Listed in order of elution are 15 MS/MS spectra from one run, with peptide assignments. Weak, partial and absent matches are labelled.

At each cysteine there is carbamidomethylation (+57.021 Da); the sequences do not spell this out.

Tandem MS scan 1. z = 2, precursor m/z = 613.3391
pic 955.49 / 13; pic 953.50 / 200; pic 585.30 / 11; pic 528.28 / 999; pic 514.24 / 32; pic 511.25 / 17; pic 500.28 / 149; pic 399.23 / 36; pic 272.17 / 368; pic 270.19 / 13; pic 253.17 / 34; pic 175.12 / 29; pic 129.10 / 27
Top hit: IRELSPAADPR selected as M+1, probability 90%
Species: Pseudomonas putida
Order not fixed by the main ion series: I1-R2, L4-D9
Fragment assignments: 272.17 = y2 | 953.50 = b9 | 399.23 = b3 | 253.17 = b2-NH3 | 175.12 = y1 | 270.19 = b2

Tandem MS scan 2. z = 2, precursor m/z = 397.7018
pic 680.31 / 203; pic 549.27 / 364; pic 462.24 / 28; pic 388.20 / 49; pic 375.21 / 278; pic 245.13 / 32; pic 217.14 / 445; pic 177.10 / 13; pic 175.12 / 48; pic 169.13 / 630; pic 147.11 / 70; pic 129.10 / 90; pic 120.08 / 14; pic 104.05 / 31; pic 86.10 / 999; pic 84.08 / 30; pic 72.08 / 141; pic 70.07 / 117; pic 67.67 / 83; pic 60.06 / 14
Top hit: LMSSPMK selected as M+1, probability 99%
Species: Pseudomonas putida
Order not fixed by the main ion series: P5-M6
Fragment assignments: 86.10 = immonium L/I | 217.14 = a2 | 549.27 = y5 | 375.21 = y3 | 680.31 = y6 | 70.07 = immonium P | 129.10 = y1-H2O | 147.11 = y1 | 245.13 = b2 | 104.05 = immonium M | 84.08 = immonium K-NH3 | 462.24 = y4

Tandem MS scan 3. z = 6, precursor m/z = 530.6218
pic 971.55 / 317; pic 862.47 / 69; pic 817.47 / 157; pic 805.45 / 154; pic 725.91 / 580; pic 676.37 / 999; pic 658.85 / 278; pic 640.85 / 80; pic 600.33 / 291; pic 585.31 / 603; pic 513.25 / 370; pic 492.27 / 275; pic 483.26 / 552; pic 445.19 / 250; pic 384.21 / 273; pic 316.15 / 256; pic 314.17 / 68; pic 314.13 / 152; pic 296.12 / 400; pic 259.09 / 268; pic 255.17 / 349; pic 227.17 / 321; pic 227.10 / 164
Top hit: AIEIKAPTFPESVADGTVATWHKKPGEAVK selected as M+1, probability 60%
Fragment assignments: 676.37 = y12 2+ | 725.91 = y13 2+ | 296.12 = PES-H2O internal | 971.55 = b9 | 600.33 = y6 | 316.15 = ESV internal | 314.13 = PES internal | 640.85 = y11 2+ | 314.17 = b3

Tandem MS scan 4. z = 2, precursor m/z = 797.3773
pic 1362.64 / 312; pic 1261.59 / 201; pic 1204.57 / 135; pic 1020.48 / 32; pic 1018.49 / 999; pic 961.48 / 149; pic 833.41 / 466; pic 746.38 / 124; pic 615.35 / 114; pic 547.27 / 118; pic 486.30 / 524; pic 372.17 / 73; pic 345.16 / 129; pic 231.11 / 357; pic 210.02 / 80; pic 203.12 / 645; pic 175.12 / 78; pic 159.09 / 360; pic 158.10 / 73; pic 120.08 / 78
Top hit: MVTGWGQSMEPTIR selected as M+1, probability 99%
Species: Pseudomonas putida
Order not fixed by the main ion series: M1-V2, P11-I13
Fragment assignments: 1018.49 = y9 | 203.12 = a2 | 486.30 = y4 | 833.41 = y7 | 159.09 = immonium W | 231.11 = b2 | 1362.64 = y12 | 1261.59 = y11 | 961.48 = y8 | 1204.57 = y10 | 345.16 = TGW internal | 746.38 = y6 | 615.35 = y5 | 175.12 = y1

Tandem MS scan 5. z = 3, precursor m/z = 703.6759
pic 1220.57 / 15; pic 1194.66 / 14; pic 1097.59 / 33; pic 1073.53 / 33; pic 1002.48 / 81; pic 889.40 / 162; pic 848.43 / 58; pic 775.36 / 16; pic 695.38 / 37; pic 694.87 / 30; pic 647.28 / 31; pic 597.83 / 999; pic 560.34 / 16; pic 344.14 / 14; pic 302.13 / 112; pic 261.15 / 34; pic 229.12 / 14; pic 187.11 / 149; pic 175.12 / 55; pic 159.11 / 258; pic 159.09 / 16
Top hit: SVDVEVTSAFALNQEQQDK selected as M+1, probability 90%
Species: Pseudomonas putida
Order not fixed by the main ion series: S1-V2, V4-F10, Q14-K19
Fragment assignments: 889.40 = y7 | 187.11 = b2 | 302.13 = b3 | 1002.48 = y8 | 1073.53 = y9 | 775.36 = y6 | 344.14 = DVE internal

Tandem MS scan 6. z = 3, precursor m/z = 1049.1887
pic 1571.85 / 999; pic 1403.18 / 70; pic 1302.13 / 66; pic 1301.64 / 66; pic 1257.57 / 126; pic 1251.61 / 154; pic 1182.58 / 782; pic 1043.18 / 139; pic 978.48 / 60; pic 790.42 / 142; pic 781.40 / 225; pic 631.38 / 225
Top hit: VLQAMTHPEWAWDVGVMGRPHDLGNISK selected as M+1, probability 60%
Fragment assignments: 1182.58 = y21 2+ | 631.38 = y6 | 781.40 = b7 | 790.42 = y15 2+ | 1043.18 = prec-NH3 3+ | 1301.64 = y23 2+

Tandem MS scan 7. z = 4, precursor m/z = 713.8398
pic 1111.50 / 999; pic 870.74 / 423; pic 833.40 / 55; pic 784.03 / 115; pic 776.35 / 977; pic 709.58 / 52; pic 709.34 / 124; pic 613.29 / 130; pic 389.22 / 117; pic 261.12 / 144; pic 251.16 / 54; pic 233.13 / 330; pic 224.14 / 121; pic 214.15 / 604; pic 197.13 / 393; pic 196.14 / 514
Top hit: QLPYKPGCGWLPNDWMYEDGLRR selected as M+1, probability 90%
Species: Pseudomonas putida
Order not fixed by the main ion series: Q1-L2, P3-Y4, P6-L11, P12-D14, W15-D19, G20-R23
Fragment assignments: 1111.50 = y18 2+ | 776.35 = y12 2+ | 214.15 = a2 | 870.74 = y21 3+ | 233.13 = PY-CO internal | 261.12 = PY internal | 613.29 = y9 2+ | 709.34 = prec-NH3 4+ | 224.14 = b2-H2O | 389.22 = PYK internal | 784.03 = y19 3+ | 251.16 = y4 2+

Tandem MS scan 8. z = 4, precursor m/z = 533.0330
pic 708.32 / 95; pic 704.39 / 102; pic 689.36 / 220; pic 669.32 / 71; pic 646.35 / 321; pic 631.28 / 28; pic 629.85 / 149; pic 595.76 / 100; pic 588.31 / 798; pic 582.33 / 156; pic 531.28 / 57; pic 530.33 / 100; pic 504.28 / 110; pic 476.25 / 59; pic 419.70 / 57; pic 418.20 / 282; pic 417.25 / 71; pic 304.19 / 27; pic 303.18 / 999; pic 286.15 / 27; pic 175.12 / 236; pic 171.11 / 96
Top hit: IKKPMNFGFLDFTGLDQR selected as M+2, probability 90%
Species: Pseudomonas putida
Order not fixed by the main ion series: I1-D11, G14-L15
Fragment assignments: 303.18 = y2 | 588.31 = y5 | 646.35 = b11 2+ | 418.20 = y3 | 175.12 = y1 | 689.36 = y6 | 171.11 = GL internal | 286.15 = y2-NH3

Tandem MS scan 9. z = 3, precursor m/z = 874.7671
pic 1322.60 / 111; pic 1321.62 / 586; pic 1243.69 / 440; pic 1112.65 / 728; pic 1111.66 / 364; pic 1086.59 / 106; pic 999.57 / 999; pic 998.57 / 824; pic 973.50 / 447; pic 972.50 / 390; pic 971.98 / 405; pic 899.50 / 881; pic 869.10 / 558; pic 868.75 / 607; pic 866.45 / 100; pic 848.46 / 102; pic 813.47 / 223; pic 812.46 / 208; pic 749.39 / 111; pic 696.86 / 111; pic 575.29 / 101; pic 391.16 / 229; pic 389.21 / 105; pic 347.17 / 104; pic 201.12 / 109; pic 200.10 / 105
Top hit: QAFANFPDHEVAAHLGEVLWANGK selected as M+1, probability 85%
Species: Pseudomonas putida
Order not fixed by the main ion series: Q1-A2, A4-F6, P7-H14, G16-L19, A21-K24
Fragment assignments: 868.75 = prec-NH3 3+ | 973.50 = y9 | 971.98 = y18 2+ | 1086.59 = y10 | 200.10 = b2 | 389.21 = y4 | 347.17 = b3 | 575.29 = y5

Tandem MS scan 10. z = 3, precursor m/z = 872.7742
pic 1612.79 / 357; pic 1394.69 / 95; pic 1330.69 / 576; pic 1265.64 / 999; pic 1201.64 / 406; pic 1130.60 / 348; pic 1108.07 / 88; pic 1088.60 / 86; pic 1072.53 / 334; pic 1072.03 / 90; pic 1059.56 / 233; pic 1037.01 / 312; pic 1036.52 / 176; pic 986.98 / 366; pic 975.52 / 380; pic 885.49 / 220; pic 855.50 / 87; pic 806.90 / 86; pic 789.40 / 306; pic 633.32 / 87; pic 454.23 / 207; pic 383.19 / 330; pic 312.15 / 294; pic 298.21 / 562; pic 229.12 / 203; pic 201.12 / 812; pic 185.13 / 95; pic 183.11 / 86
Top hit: EVTAAAVNFVFAEPEHIGWQVSGR selected as M+2, probability 90%
Species: Pseudomonas putida
Order not fixed by the main ion series: E1-V2, T3-A5, N8-V10, F11-A12, P14-I17, G18-R24
Fragment assignments: 1265.64 = y11 | 201.12 = a2 | 986.98 = y17 2+ | 1612.79 = y14 | 1072.53 = y19 2+ M+1 | 383.19 = b4-H2O | 789.40 = y7 | 312.15 = b3-H2O | 454.23 = b5-H2O | 229.12 = b2 | 1036.52 = y18 2+ | 1394.69 = y12 | 1072.03 = y19 2+ | 633.32 = y11 2+ | 806.90 = y14 2+

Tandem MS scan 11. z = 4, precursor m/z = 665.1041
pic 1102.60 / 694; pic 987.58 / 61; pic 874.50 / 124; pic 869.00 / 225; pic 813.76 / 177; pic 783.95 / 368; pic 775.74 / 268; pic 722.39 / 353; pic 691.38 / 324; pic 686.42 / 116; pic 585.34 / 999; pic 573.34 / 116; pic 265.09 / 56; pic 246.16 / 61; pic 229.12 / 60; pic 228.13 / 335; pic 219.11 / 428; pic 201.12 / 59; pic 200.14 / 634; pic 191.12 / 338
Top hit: FALCAEDLGIGKPDPAPFLEALRR selected as M+1, probability 90%
Species: Pseudomonas putida
Order not fixed by the main ion series: F1-A2, A5-L8, G9-I10, G11-K12, P13-D14, P15-R24
Fragment assignments: 585.34 = y10 2+ | 219.11 = b2 | 783.95 = y14 2+ | 722.39 = y20 3+ | 191.12 = a2 | 228.13 = GIG internal | 691.38 = y12 2+ | 775.74 = y21 3+ | 869.00 = y16 2+ | 229.12 = DL internal | 201.12 = DL-CO internal

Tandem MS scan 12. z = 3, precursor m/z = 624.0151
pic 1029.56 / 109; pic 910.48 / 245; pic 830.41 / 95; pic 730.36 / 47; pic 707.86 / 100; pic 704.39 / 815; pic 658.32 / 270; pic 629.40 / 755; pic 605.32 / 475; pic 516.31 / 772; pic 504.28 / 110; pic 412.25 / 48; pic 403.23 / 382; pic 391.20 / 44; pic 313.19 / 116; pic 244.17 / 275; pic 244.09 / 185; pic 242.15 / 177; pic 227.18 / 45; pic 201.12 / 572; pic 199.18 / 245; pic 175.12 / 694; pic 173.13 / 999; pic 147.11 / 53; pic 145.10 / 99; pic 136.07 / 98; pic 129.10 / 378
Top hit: LQAVLDSIDDGLLIIDR selected as M+1, probability 99%
Species: Pseudomonas putida
Order not fixed by the main ion series: L1-Q2, L5-I8, D9-L12, I15-D16
Fragment assignments: 516.31 = y4 | 629.40 = y5 | 175.12 = y1 | 403.23 = y3 | 242.15 = b2 | 313.19 = b3 | 1029.56 = y9 | 412.25 = b4

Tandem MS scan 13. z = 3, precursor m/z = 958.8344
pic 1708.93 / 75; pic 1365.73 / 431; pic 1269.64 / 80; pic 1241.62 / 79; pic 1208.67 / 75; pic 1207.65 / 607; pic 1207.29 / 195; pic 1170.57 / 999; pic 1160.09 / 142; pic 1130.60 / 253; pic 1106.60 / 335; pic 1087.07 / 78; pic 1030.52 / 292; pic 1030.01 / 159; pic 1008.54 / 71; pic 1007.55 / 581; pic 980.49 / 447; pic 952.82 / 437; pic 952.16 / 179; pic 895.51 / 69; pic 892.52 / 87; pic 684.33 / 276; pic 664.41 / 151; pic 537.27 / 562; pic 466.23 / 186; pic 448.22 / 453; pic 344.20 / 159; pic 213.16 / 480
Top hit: QPVTGAFLVSSTGDFGTTVDLDFTIKR selected as M+2, probability 85%
Species: Pseudomonas putida
Order not fixed by the main ion series: Q1-A6, F7-L8, S10-F15, G16-T17, L21-D22, F23-R27
Fragment assignments: 1207.65 = y10 | 1007.55 = y8 | 537.27 = b6-NH3 | 213.16 = LV internal | 980.49 = y18 2+ | 1365.73 = y12 | 1106.60 = y9 | 1030.52 = y19 2+ M+1 | 684.33 = b7-NH3 | 466.23 = b5-NH3 | 952.16 = prec-H2O 3+ | 1030.01 = y19 2+ | 664.41 = y5 | 1160.09 = y21 2+ | 892.52 = y7 | 895.51 = b9-H2O

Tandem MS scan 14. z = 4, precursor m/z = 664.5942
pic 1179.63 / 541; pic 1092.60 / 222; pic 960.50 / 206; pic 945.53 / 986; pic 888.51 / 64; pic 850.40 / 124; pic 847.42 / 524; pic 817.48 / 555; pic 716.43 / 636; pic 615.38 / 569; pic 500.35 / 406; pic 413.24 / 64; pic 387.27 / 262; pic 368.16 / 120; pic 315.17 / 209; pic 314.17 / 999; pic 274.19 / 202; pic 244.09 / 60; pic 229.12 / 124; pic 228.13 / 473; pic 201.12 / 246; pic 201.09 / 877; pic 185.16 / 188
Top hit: AELVESGFNEAVVQSFGATTDLLVR selected as M+3, probability 65%; alternatively AELVQSGFDEAVVQSFGATTDLLVR selected as M+3, probability 30%
Fragment assignments (best match): 314.17 = b3 | 945.53 = y9 | 201.09 = b2 | 716.43 = y6 | 615.38 = y5 | 817.48 = y7 | 1179.63 = y11 | 228.13 = VQ internal | 500.35 = y4 | 387.27 = y3 | 201.12 = VE-CO internal | 1092.60 = y10 | 274.19 = y2 | 229.12 = VE internal | 413.24 = b4 | 888.51 = y8 | 244.09 = NE internal

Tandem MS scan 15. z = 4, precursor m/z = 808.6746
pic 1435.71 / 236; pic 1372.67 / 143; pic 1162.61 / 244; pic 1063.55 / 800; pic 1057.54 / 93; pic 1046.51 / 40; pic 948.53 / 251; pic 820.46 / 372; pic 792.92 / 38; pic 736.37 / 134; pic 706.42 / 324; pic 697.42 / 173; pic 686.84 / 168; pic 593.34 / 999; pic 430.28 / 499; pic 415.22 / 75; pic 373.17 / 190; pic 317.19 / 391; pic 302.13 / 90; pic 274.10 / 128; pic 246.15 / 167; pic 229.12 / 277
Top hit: DLLNKLN[Deamidated]GMGLSDVLIVSDAVDQNLYLAAR, probability 95%
Species: Pseudomonas putida
Order not fixed by the main ion series: D1-L2, L3-L6, N7-G10, L11-D13, I16-V17, S18-A20, A29-R30
Fragment assignments: 593.34 = y5 | 1063.55 = y9 | 430.28 = y4 | 317.19 = y3 | 820.46 = y7 | 706.42 = y6 | 229.12 = b2 | 948.53 = y8 | 1162.61 = y10 | 1435.71 = y13 | 373.17 = GLSD internal | 697.42 = b6 | 686.84 = b13 2+ | 246.15 = y2 | 1372.67 = b13 | 736.37 = b14 2+ | 274.10 = SDA internal | 1057.54 = b10 | 302.13 = SDV internal | 415.22 = LSDV internal | 1046.51 = y9-NH3 | 792.92 = b15 2+

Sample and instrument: Biological source: Pseudomonas putida KT2440. Sample conditions: strain: PaW85 (KT2440 isogenic); material: whole cells; genotype: rluA deletion; medium: M9 glucose + casamino acids; time: mid-log phase. Protein cleavage by trypsin. Note that the instrument was LTQ Orbitrap XL.